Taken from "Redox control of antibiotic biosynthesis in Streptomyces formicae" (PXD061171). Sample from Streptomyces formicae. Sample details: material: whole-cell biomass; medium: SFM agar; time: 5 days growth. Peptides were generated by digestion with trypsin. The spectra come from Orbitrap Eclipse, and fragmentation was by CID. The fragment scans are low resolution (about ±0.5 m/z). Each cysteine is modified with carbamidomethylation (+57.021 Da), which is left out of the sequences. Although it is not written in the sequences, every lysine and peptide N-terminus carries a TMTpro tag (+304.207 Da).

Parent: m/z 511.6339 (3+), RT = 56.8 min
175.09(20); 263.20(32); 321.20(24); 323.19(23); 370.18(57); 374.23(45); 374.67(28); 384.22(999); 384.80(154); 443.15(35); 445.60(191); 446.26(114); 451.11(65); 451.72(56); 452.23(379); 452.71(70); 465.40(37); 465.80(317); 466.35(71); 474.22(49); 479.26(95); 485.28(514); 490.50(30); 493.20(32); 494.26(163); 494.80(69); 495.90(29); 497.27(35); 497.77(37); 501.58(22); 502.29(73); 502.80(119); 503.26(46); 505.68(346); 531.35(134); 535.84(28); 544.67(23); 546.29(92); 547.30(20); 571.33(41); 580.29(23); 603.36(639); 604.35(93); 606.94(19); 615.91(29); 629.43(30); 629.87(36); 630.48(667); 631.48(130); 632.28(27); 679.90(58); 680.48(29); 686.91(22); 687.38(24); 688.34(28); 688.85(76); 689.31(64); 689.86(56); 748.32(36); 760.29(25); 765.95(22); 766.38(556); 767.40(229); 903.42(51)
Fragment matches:
175.09: y1 +R
374.23: y3 +AQ
546.29: y5 +TA
603.36: y6 +G
766.38: y7 +Y
903.42: y8 +H
452.23: y8++
531.35: b2 +LL
630.48: b3 +V
465.80: b5++ +HY
494.26: b6++ +G
615.91: b9++ +TAA
679.90: b10++ +Q
485.28: b6-H2O++
505.68: parent-H2O+++
547.30: y5 M+1
604.35: y6 M+1
631.48: b3 M+1
767.40: y7 M+1
Call: LLVHYGTAAQR
Confidence: secure, 99%
Could also be: nothing close
PTMs: only the fixed ones
Molecular formula: C63[13C]7H114N18[15N]2O18
Precursor mass error: +0.2 ppm
Matched intensity: 58%
Cleavages seen: 8 of 10
Source protein: Butyryl-CoA dehydrogenase (KY5_1013, A0A291Q2Q9)
Protein positions: 98-108
Taxon: Streptomyces formicae
Observed mass: 1531.880 Da
Order not fixed by the main ion series: L1-L2, T7-A8